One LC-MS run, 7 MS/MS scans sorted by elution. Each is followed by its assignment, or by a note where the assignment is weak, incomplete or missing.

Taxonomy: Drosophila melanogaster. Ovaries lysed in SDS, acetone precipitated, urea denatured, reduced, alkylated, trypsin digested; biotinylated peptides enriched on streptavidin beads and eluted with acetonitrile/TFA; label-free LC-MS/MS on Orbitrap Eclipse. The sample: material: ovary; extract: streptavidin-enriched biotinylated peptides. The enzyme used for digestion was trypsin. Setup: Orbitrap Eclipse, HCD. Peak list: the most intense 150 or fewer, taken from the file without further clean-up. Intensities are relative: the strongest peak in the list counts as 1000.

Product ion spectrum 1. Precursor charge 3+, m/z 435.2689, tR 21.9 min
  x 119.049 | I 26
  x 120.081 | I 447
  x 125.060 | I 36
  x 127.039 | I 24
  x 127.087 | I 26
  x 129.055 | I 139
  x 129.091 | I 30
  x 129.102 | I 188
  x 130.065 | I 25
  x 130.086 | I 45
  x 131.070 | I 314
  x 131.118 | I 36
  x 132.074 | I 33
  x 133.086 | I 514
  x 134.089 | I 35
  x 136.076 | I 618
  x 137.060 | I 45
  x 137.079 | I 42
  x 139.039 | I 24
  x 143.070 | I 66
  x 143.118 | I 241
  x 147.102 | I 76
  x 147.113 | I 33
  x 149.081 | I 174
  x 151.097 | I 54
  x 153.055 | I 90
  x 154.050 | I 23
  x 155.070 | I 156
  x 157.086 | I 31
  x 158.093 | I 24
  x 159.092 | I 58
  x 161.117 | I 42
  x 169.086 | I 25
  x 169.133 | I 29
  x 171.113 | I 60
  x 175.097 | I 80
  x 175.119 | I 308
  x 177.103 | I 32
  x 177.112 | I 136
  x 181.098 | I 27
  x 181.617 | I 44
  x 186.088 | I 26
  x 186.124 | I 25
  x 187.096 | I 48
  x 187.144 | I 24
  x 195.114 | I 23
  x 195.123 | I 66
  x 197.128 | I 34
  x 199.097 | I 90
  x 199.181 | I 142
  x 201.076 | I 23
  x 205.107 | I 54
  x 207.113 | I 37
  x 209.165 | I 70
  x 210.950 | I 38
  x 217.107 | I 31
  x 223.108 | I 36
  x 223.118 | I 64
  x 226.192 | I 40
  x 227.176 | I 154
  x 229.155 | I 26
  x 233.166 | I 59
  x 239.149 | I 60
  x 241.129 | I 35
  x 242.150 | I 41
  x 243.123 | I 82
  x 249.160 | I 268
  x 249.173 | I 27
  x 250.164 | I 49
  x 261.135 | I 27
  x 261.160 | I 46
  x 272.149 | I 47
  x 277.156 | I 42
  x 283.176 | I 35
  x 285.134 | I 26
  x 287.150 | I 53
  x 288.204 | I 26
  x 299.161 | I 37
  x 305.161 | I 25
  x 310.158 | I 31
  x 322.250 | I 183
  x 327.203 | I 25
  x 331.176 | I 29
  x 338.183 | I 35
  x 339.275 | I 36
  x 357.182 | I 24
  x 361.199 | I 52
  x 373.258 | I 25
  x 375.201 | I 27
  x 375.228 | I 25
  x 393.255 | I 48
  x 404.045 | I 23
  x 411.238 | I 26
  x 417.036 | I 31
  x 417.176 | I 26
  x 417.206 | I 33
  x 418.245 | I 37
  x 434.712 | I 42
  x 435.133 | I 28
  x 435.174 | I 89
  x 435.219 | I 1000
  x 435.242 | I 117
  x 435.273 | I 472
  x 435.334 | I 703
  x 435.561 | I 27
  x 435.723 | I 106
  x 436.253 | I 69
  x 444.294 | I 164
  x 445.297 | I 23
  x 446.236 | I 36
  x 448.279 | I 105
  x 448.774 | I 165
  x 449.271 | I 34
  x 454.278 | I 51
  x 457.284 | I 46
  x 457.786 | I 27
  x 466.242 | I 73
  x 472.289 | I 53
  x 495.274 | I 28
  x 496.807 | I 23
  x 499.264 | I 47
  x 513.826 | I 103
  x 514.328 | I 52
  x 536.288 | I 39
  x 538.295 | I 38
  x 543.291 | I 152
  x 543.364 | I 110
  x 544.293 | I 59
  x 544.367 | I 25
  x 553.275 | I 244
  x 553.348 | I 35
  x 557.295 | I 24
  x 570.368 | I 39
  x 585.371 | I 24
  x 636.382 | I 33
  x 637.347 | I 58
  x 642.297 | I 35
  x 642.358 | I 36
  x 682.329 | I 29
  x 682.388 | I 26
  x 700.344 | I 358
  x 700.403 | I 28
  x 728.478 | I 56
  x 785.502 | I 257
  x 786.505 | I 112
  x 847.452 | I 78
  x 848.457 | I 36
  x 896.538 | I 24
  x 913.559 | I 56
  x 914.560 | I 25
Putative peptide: YLLQGGKVAVVR as its M+1 isotope - 99%
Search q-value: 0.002
Taxon: Drosophila melanogaster
Explained peaks: [(175.119, "y1 +R"), (373.258, "y3 +VV"), (444.294, "y4 +A"), (543.364, "y5 +V"), (728.478, "y7 +GK"), (785.502, "y8 +G"), (393.255, "y8++"), (913.559, "y9 +Q"), (457.284, "y9++"), (513.826, "y10++ +L"), (570.368, "y11++ +L"), (277.156, "b2 +YL"), (158.093, "y1-NH3"), (896.538, "y9-NH3"), (448.774, "y9-NH3++"), (249.160, "a2"), (136.076, "Imm-Y"), (137.079, "Imm-Y isotope"), (250.164, "a2 isotope"), (445.297, "y4 isotope"), (449.271, "y9-NH3++ isotope"), (457.786, "y9++ isotope"), (514.328, "y10++ isotope"), (544.367, "y5 isotope"), (786.505, "y8 isotope"), (914.560, "y9 isotope")]

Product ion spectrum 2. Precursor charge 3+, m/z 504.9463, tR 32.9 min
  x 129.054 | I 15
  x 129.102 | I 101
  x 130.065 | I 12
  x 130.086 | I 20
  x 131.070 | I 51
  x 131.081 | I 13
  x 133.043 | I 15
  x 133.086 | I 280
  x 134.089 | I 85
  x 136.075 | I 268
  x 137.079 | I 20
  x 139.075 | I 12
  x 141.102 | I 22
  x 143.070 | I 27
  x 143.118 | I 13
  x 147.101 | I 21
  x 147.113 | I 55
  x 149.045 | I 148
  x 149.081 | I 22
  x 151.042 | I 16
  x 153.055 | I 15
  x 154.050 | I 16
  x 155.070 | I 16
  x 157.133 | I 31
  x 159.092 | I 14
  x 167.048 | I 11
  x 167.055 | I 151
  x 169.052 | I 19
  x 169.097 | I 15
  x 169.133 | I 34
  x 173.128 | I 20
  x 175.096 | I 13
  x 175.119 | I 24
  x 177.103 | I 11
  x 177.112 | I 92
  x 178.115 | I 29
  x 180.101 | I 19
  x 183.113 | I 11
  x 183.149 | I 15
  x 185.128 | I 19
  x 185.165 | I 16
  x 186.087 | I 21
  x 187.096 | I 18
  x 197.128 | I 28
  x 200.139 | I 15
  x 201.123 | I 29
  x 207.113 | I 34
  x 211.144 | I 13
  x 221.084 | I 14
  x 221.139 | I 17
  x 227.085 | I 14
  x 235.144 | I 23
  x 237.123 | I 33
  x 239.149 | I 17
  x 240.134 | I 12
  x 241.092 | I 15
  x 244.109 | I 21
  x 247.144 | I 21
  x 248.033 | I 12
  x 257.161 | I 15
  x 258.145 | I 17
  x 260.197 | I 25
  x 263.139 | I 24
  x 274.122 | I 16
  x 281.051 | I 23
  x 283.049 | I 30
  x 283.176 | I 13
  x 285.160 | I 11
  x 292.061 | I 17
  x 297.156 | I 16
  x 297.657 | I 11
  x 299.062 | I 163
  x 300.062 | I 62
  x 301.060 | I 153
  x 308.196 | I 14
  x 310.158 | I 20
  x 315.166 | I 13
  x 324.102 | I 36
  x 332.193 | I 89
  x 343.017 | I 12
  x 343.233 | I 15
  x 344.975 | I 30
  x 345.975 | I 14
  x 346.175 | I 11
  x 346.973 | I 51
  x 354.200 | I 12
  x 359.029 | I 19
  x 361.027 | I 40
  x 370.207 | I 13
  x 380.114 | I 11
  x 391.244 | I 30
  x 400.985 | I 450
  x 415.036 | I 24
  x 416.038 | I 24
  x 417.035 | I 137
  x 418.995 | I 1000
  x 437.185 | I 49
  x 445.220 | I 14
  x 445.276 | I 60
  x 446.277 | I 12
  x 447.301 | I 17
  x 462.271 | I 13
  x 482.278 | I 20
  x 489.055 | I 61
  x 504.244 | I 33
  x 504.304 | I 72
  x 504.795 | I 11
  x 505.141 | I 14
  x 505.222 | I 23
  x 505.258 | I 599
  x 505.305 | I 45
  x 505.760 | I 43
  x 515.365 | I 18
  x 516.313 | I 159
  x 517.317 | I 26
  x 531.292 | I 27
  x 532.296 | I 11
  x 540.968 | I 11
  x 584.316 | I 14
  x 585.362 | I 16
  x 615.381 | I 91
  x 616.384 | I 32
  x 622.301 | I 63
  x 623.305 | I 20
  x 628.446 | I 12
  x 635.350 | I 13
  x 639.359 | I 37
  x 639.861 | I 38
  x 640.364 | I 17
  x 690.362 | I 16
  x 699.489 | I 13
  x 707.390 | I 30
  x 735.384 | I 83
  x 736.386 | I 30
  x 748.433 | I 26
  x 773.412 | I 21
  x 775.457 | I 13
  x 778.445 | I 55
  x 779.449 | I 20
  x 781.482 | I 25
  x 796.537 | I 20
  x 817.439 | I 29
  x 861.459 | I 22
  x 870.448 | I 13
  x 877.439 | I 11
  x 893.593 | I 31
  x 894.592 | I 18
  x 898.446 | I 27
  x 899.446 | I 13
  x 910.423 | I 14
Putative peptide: [+57.0215]-KLYC[+57.0215]IYVAIGQK - 45%; alternatively K[+57.0215]LYC[+57.0215]IYVAIGQK - 25%
The fragments leave the site open.
Explained peaks, assuming the first: [(147.113, "y1 +K"), (332.193, "y3 +GQ"), (445.276, "y4 +I"), (516.313, "y5 +A"), (615.381, "y6 +V"), (308.196, "y6++"), (778.445, "y7 +Y"), (462.271, "b3 +[+57.0215]-KLY"), (622.301, "b4 +C[+57.0215]"), (735.384, "b5 +I"), (898.446, "b6 +Y"), (129.102, "y1-H2O"), (130.086, "y1-NH3"), (257.161, "y2-H2O"), (258.145, "y2-NH3"), (315.166, "y3-NH3"), (141.102, "b2-H2O++"), (707.390, "a5"), (870.448, "a6"), (133.043, "Imm-C(cam)"), (136.075, "Imm-Y"), (137.079, "Imm-Y isotope"), (446.277, "y4 isotope"), (517.317, "y5 isotope"), (616.384, "y6 isotope"), (623.305, "b4 isotope"), (736.386, "b5 isotope"), (779.449, "y7 isotope"), (899.446, "b6 isotope")]

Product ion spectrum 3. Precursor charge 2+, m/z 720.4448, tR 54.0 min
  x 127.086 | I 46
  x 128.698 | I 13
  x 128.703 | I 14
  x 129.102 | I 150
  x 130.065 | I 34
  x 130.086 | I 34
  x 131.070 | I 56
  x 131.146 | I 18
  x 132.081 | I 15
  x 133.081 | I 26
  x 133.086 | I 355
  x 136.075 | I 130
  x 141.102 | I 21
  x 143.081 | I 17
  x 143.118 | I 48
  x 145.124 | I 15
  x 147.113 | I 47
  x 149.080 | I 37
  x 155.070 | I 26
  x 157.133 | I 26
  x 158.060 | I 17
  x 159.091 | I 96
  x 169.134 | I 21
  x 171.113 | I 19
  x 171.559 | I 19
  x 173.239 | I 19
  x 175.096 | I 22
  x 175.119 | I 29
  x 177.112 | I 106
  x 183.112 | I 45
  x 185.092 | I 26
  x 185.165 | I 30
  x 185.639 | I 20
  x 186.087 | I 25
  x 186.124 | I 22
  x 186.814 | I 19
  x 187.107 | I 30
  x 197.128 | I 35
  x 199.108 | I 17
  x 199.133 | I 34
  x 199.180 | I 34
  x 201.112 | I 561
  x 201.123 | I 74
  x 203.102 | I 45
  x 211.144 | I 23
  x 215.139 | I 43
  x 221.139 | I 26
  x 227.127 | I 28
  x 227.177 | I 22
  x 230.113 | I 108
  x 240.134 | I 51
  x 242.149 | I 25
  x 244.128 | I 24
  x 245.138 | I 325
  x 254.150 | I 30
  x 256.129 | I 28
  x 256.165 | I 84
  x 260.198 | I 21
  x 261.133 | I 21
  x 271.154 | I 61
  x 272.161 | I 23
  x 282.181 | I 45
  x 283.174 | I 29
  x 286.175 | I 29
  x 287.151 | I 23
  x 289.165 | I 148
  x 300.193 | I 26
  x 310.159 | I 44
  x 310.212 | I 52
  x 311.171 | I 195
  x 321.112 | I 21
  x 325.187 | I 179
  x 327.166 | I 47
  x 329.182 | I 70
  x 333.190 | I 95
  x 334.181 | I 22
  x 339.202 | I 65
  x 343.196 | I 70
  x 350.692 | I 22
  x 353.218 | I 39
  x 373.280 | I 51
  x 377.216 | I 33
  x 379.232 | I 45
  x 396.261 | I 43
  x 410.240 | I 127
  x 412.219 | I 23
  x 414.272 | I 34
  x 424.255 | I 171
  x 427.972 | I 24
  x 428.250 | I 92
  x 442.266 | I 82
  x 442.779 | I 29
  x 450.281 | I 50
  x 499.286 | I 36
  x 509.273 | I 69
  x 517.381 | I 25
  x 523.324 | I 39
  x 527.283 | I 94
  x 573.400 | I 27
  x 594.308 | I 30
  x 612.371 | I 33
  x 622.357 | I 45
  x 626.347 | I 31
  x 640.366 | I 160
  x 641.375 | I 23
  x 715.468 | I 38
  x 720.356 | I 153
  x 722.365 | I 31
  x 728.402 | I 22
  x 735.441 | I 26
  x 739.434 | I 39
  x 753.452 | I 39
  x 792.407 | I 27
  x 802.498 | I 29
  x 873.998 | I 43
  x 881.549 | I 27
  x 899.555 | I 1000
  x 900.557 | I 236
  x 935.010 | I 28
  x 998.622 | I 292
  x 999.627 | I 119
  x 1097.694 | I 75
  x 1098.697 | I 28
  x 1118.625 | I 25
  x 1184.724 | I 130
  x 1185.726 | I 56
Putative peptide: AAISVVPSAASLIIK - 99%
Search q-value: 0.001
Taxon: Drosophila melanogaster
Peptide ends: one end was not made by the enzyme
Explained peaks: [(147.113, "y1 +K"), (260.198, "y2 +I"), (373.280, "y3 +I"), (573.400, "y5 +SL"), (715.468, "y7 +AA"), (802.498, "y8 +S"), (899.555, "y9 +P"), (450.281, "y9++"), (998.622, "y10 +V"), (1097.694, "y11 +V"), (1184.724, "y12 +S"), (143.081, "b2 +AA"), (256.165, "b3 +I"), (343.196, "b4 +S"), (442.266, "b5 +V"), (129.102, "y1-H2O"), (130.086, "y1-NH3"), (881.549, "y9-H2O"), (325.187, "b4-H2O"), (424.255, "b5-H2O"), (523.324, "b6-H2O"), (414.272, "a5"), (230.113, "SAA internal"), (254.150, "AIS-H2O internal"), (256.129, "PSA internal"), (272.161, "AIS internal"), (282.181, "ISV-H2O internal"), (286.175, "SVV internal"), (300.193, "ISV internal"), (327.166, "PSAA internal"), (527.283, "PSAASL internal"), (900.557, "y9 isotope"), (999.627, "y10 isotope"), (1098.697, "y11 isotope"), (1185.726, "y12 isotope")]

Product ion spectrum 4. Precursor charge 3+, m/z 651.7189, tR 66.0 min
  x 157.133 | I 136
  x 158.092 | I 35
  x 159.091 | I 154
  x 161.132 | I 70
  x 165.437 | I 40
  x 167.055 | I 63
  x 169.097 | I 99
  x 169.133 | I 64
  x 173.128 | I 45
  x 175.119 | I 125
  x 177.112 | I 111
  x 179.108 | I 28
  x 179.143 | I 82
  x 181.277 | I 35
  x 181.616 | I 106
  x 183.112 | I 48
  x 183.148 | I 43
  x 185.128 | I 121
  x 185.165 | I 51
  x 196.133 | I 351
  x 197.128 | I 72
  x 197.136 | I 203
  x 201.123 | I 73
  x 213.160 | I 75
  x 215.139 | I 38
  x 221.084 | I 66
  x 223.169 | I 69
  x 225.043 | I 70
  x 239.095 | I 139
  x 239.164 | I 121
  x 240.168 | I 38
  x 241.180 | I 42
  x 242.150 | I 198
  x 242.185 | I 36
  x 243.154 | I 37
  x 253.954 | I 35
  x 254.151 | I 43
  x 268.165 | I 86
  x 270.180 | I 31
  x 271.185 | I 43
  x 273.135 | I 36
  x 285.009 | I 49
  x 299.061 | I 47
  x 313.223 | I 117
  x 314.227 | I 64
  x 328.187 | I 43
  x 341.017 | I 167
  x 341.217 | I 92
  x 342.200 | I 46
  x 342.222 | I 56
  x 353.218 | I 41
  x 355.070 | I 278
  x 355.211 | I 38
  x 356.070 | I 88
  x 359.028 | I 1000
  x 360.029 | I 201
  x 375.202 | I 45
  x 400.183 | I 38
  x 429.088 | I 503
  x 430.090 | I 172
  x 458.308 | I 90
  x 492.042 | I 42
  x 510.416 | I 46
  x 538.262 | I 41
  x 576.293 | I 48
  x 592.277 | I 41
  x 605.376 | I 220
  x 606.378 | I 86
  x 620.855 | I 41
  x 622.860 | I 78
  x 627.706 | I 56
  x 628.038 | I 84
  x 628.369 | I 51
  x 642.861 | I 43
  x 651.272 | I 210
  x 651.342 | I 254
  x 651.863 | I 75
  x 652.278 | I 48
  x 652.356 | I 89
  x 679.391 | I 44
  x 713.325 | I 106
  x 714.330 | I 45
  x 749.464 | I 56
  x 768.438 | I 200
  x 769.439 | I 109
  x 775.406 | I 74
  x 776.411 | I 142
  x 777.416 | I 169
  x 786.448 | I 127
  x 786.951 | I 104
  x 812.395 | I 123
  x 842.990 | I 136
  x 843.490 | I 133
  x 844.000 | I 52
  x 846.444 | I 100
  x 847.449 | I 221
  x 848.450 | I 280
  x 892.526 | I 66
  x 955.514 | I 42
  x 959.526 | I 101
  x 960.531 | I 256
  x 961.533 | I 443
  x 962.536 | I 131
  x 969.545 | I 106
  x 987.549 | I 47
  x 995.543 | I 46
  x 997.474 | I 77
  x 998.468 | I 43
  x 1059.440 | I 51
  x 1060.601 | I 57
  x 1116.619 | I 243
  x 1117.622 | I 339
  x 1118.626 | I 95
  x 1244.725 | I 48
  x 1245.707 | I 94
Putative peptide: APVIDLVKFGYYKLLGR as its M+1 isotope - 90%
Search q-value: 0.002
Taxon: Drosophila melanogaster
Explained peaks: [(175.119, "y1 +R"), (458.308, "y4 +LLG"), (749.464, "y6 +YK"), (969.545, "y8 +GY"), (1116.619, "y9 +F"), (622.860, "y10++ +K"), (786.448, "y13++ +DLV"), (842.990, "y14++ +I"), (892.526, "y15++ +V"), (627.706, "y16+++ +P"), (169.097, "b2 +AP"), (268.165, "b3 +V"), (158.092, "y1-NH3"), (628.038, "y16+++ isotope"), (628.369, "y16+++ 2nd isotope"), (786.951, "y13++ isotope"), (843.490, "y14++ isotope"), (1117.622, "y9 isotope"), (1118.626, "y9 2nd isotope")]

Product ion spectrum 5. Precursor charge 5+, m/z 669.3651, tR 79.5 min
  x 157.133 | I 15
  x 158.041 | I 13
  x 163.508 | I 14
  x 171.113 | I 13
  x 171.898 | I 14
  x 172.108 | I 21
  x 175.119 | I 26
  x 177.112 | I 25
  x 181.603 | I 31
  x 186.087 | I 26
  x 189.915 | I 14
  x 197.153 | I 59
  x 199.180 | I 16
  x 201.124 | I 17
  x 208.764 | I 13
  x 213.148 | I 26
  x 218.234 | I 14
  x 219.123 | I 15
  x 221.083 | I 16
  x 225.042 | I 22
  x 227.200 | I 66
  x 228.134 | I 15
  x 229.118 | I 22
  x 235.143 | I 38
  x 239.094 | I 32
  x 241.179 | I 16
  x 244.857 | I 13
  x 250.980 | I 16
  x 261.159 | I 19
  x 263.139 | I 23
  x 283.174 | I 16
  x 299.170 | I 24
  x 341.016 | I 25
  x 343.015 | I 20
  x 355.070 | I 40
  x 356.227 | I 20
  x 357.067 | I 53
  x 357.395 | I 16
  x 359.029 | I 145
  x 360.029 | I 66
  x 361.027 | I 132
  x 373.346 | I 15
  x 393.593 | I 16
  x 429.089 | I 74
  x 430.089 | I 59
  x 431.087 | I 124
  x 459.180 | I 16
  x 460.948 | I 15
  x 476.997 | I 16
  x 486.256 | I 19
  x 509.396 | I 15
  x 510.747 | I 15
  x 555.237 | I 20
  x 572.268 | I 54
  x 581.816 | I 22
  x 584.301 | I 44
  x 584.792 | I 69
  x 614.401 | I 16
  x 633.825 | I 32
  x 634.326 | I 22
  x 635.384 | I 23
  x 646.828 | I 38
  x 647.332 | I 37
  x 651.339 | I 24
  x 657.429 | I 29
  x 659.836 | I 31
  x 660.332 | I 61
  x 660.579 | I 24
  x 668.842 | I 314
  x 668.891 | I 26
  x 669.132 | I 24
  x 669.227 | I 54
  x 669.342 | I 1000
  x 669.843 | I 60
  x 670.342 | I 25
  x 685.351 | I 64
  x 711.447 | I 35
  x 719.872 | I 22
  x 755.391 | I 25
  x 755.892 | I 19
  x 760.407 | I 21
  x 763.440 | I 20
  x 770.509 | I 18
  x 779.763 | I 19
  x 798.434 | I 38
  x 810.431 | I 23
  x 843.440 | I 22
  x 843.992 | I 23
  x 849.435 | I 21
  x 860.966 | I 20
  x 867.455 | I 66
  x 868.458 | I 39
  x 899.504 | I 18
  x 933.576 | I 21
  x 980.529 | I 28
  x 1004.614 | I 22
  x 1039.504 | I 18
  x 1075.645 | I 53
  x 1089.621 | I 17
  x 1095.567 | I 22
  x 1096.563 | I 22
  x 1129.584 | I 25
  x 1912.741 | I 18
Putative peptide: VQHSNAKNAVLFEAINLIIHSDSEPNLLVR as its M+1 isotope - 70%; alternatively VQHSNAKNAVLFEAIN[+0.9840]LIIHSDSEPNLLVR - 20%
Deamidation and a 13C precursor both add about 1 Da.
Explained peaks, assuming the first: [(175.119, "y1 +R"), (614.401, "y5"), (711.447, "y6 +P"), (356.227, "y6++"), (1129.584, "y10"), (633.825, "y11++ +H"), (228.134, "b2 +VQ"), (581.816, "b11++"), (719.872, "b13++ +FE"), (755.391, "b14++ +A"), (646.828, "b12-NH3++"), (634.326, "y11++ isotope"), (647.332, "b12-NH3++ isotope"), (755.892, "b14++ isotope")]

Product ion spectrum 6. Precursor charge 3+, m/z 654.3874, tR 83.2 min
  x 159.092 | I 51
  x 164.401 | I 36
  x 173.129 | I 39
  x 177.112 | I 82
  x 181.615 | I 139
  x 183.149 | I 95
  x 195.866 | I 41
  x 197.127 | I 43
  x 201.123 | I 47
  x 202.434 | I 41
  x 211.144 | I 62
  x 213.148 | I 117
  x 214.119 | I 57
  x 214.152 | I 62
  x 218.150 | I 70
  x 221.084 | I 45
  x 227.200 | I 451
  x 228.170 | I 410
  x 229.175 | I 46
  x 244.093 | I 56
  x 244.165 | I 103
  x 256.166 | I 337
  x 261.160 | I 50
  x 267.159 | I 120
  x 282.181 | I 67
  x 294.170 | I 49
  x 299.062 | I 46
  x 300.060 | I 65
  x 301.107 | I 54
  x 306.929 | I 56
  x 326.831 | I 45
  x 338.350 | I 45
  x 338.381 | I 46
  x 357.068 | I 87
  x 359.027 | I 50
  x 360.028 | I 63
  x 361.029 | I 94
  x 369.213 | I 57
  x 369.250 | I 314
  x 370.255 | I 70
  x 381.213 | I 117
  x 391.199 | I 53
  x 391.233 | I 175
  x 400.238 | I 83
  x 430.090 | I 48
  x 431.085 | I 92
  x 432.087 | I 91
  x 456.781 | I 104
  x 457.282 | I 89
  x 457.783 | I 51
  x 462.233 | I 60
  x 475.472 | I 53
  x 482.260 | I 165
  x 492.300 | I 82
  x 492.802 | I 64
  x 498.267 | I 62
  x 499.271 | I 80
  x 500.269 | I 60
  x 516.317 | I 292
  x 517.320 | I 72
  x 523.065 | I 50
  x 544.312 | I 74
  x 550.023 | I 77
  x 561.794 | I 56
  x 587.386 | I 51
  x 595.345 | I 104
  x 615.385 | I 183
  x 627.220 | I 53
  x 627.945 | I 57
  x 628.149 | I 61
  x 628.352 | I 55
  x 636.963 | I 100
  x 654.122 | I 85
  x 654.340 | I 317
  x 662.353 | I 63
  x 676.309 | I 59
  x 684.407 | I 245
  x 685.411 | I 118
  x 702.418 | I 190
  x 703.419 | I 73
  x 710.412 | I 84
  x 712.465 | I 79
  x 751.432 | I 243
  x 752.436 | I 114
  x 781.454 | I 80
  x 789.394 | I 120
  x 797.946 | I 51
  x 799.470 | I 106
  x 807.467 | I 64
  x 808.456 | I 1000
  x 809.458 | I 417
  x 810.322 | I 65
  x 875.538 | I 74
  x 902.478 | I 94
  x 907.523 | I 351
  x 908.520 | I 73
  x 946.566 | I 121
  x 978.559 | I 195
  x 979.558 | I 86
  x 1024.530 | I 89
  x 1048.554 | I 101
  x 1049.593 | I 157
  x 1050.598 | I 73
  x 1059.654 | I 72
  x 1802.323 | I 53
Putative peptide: [+57.0215]-VVLFVSPLAAVGGVITYAK - 70%
Explained peaks: [(218.150, "y2 +AK"), (381.213, "y3 +Y"), (482.260, "y4 +T"), (595.345, "y5 +I"), (751.432, "y7 +GV"), (808.456, "y8 +G"), (907.523, "y9 +V"), (978.559, "y10 +A"), (1049.593, "y11 +A"), (256.166, "b2 +[+57.0215]-VV"), (369.250, "b3 +L"), (516.317, "b4 +F"), (615.385, "b5 +V"), (702.418, "b6 +S"), (799.470, "b7 +P"), (201.123, "y2-NH3"), (684.407, "b6-H2O"), (781.454, "b7-H2O"), (228.170, "a2"), (183.149, "PL-CO internal"), (211.144, "PL internal"), (214.119, "VGG internal"), (261.160, "LF internal"), (282.181, "PLA internal"), (369.213, "SPLA internal"), (229.175, "a2 isotope"), (370.255, "b3 isotope"), (517.320, "b4 isotope"), (685.411, "b6-H2O isotope"), (703.419, "b6 isotope"), (752.436, "y7 isotope"), (809.458, "y8 isotope"), (908.520, "y9 isotope"), (979.558, "y10 isotope"), (1050.598, "y11 isotope")]

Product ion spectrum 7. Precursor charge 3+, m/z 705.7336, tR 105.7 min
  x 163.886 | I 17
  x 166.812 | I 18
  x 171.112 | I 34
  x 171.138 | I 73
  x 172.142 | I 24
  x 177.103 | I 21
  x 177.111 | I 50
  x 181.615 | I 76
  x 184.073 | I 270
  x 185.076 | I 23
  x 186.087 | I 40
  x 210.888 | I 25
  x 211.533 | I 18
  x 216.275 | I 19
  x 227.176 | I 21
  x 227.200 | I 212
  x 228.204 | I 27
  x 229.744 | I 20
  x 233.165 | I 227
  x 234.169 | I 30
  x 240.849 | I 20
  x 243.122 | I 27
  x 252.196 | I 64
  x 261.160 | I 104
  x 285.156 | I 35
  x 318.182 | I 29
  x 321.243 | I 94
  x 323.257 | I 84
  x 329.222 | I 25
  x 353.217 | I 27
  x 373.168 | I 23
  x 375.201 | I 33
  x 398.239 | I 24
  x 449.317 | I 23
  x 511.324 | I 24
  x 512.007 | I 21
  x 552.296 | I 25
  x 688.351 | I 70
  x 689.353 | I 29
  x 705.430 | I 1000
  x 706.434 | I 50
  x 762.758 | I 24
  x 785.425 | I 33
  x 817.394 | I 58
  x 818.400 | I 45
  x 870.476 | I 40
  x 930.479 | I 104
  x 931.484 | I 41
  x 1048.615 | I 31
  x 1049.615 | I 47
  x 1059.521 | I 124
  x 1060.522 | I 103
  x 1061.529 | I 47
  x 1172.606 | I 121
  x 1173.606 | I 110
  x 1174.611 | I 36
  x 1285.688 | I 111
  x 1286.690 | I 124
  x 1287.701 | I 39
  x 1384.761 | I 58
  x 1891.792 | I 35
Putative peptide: LFIGLGQVLLEIEHTAFGR as its M+2 isotope - 99%
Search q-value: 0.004
Explained peaks: [(688.351, "y6"), (817.394, "y7 +E"), (930.479, "y8 +I"), (1059.521, "y9 +E"), (1172.606, "y10 +L"), (1285.688, "y11 +L"), (1384.761, "y12 +V"), (785.425, "y14++ +GQ"), (870.476, "y16++ +GL"), (261.160, "b2 +LF"), (233.165, "a2"), (285.156, "GQV internal"), (318.182, "FIG internal"), (398.239, "LGQV internal"), (234.169, "a2 isotope"), (689.353, "y6 isotope"), (818.400, "y7 isotope"), (931.484, "y8 isotope"), (1060.522, "y9 isotope"), (1061.529, "y9 2nd isotope"), (1173.606, "y10 isotope"), (1174.611, "y10 2nd isotope"), (1286.690, "y11 isotope"), (1287.701, "y11 2nd isotope")]